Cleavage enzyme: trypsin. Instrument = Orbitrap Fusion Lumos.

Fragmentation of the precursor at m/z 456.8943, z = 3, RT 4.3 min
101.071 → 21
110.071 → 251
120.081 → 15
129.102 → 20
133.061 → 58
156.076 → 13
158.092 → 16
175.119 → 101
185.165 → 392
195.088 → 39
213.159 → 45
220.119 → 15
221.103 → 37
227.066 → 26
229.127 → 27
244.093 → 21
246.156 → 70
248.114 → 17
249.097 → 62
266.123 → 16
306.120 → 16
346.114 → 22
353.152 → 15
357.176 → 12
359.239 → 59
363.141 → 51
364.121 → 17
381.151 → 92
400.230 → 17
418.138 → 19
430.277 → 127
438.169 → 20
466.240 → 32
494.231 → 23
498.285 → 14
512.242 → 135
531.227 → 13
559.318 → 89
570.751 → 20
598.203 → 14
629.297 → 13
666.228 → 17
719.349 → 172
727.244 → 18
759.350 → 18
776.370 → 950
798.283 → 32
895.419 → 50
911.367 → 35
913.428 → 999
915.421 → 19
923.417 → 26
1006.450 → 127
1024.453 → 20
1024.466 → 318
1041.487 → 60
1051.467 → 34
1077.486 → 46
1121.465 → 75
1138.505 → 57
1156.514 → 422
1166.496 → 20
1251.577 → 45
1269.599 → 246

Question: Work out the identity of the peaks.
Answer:
imm(Q) 101.07
imm(H) 110.07
y1-NH3 158.09
y1 175.12
a2 185.17
internal HG 195.09
b2 213.16
y2-NH3 229.13
internal DQ 244.09
y2 246.16
internal QH 266.12
internal IDQ 357.18
y3 359.24
internal DQH 381.15
internal GC[+57.0215]EA 418.14
y4 430.28
internal DQHG 438.17
internal IDQH 494.23
y9-H2O(2+) 512.24
y5 559.32
y6 719.35
y7-NH3 759.35
y7 776.37
y8-H2O 895.42
y8 913.43
y9-NH3 1024.47
y9 1041.49
y10-H2O 1138.51
y10 1156.51
y11-H2O 1251.58
y11 1269.60

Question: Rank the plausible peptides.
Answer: VIDQHGC[+57.0215]EAIAR
Conf.: 0.99

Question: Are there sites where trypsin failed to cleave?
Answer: No missed sites.

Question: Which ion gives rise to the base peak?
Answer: m/z 913.428 = y8; the last 8 residues (HGCEAIAR), charge 1+.

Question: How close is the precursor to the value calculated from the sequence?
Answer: theoretical_mz=456.8945; error=-0.4 ppm.